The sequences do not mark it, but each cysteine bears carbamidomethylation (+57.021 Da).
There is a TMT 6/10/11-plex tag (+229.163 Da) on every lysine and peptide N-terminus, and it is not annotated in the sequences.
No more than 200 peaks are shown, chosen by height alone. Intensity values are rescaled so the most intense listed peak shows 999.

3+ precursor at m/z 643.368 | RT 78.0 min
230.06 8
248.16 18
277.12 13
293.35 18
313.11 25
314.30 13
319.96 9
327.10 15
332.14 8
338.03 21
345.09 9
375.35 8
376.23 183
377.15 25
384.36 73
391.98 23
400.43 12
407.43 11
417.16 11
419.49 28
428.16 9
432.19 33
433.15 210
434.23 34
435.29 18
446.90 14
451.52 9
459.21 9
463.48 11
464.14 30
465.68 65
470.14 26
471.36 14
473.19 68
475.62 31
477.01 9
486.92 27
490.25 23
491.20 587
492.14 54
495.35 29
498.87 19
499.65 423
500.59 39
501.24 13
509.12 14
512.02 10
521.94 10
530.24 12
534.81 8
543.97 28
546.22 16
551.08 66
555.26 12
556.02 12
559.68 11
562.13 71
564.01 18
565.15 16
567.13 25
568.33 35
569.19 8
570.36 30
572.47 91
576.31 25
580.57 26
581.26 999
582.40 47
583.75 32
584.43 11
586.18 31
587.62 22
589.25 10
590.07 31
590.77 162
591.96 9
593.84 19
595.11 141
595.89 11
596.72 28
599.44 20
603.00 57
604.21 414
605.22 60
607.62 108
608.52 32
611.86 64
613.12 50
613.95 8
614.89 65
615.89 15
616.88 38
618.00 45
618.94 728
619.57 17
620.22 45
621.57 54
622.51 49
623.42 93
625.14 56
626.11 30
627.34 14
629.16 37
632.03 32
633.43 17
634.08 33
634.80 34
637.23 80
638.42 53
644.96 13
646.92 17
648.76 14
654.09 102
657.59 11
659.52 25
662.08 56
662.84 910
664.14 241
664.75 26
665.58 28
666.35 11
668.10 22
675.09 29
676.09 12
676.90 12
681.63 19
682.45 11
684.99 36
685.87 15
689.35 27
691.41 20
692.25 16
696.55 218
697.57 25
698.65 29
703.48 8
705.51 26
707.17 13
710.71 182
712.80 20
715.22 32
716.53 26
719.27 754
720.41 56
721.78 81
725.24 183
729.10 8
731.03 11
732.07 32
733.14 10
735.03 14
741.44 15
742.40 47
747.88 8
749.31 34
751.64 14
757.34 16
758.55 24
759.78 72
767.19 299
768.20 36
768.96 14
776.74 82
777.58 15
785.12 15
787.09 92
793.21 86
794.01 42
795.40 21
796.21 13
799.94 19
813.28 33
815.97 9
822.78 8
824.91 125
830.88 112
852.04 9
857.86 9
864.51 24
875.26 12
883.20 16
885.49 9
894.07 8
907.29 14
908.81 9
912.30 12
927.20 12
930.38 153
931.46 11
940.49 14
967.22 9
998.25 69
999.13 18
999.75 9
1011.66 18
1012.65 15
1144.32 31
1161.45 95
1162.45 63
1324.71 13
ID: VASVLNNAYYLDK
Match confidence: 0.99
Calculated mass: 1927.0821 Da
Bond coverage: 7 of 12
Source protein: Teneurin-2 (Tenm2, Q9WTS5)
Measured neutral mass: 1927.082 Da
Order taken from the database: V1-S3, V4-N6, N7-A8
Interpreted peaks: 376.23 y1 +K | 491.20 y2 +D | 604.21 y3 +L | 767.19 y4 +Y | 930.38 y5 +Y | 721.78 y10 2+ | 813.28 b6 | 499.65 b8 2+ +NA | 1161.45 b9 +Y | 581.26 b9 2+ | 662.84 b10 2+ +Y | 719.27 b11 2+ +L | 776.74 b12 2+ +D | 473.19 y2-H2O | 749.31 y4-H2O | 572.47 b9-H2O 2+ | 710.71 b11-H2O 2+ or b11-NH3 2+ | 637.23 prec-H2O 3+ | 377.15 y1 iso1 | 492.14 y2 iso1 | 605.22 y3 iso1 | 768.20 y4 iso1 | 931.46 y5 iso1 | 1162.45 b9 iso1

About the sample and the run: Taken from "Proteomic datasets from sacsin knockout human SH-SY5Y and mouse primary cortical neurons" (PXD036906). Source organism: Mus musculus. The sample was digested using trypsin. Peptide fragmentation: CID. Expect fragment mass errors of up to 0.5 m/z.